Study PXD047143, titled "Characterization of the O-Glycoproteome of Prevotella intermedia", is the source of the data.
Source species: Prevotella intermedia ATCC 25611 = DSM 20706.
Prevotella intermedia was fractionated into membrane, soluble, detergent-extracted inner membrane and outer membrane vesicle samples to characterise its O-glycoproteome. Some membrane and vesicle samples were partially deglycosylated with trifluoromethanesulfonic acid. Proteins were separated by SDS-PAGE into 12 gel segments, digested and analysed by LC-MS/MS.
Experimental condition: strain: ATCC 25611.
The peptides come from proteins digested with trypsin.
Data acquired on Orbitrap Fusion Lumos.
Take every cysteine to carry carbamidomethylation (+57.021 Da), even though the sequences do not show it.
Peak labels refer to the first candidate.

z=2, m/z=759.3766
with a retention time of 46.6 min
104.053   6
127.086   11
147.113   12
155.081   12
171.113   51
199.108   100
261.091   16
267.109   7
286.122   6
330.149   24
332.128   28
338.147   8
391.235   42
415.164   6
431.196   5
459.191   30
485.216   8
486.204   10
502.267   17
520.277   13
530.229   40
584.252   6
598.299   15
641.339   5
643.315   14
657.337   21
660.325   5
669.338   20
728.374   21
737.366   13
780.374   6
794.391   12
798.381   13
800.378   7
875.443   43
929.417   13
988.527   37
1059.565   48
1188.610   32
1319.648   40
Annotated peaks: y1 at 147.11, y3 at 391.24, y4 at 520.28, y5 at 657.34, y6 at 728.37, y7 at 875.44, y8 at 988.53, y9 at 1059.57, y10 at 1188.61, y11 at 1319.65, y11^2 at 660.33, b2 at 199.11, b3 at 330.15, b4 at 459.19, b5 at 530.23, b6 at 643.32, y4-H2O at 502.27, a2 at 171.11, a4 at 431.20, ME internal at 261.09, HE internal at 267.11, AME internal at 332.13, AHE internal at 338.15, FAHE internal at 485.22, imm M at 104.05
Candidates, best first:
- [Delta:H(2)C(2)]-TAMEALFAHEPFK (confidence 85%)
- none of these (confidence 15%)
Calculated mass: 1516.7384 Da; Intensity explained: 81%; Cleavages seen: 10 of 12; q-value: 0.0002; Precursor neutral mass: 1516.739 Da; Order not fixed by the main ion series: T1-A2, P11-F12